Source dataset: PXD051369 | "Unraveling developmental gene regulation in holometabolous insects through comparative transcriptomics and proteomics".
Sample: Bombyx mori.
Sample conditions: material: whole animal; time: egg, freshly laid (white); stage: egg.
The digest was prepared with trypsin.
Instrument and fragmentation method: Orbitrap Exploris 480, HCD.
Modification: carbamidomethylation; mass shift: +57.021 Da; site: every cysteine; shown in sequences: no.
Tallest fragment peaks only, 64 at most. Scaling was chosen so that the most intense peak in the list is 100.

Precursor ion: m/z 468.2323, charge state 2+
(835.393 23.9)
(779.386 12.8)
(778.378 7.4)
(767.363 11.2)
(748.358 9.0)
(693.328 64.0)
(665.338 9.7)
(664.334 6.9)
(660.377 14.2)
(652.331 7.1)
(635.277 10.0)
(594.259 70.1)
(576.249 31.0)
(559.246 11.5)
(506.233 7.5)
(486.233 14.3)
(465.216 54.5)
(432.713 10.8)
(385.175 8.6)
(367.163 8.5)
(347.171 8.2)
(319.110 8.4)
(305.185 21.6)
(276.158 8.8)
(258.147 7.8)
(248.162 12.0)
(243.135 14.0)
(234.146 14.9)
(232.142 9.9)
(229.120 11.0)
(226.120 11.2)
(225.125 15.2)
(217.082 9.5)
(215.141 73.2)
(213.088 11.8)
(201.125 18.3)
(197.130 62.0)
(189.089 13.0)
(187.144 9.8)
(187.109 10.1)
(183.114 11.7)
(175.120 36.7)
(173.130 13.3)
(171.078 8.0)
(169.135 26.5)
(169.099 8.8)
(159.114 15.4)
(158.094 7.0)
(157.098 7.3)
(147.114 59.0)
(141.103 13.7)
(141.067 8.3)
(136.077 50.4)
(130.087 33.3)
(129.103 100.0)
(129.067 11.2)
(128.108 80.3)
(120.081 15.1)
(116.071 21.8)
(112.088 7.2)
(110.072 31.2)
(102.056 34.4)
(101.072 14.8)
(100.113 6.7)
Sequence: ELVECGTK
Posterior probability: 99%
Modifications: only the fixed ones
Elemental formula: C38H66N10O15S
Calculated mass: 934.4430 Da
Precursor error: +7.5 ppm
Bond coverage: 6 of 7
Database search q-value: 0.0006
Protein match: TOG domain-containing protein (A0A8R2M1S6)
Residues: 498-505
Taxon: Bombyx mori
Neutral mass: 934.450 Da
Order taken from the database: E1-L2
Fragment assignments:
- y1, 147.114
- y2, 248.162
- y3, 305.185
- y4, 465.216
- y5, 594.259
- y6, 693.328
- y6 2+, 347.171
- b2, 243.135
- y1-H2O, 129.103
- y1-NH3, 130.087
- y5-H2O, 576.249
- b2-H2O, 225.125
- a1, 102.056
- a2, 215.141
- internal CGT, 319.110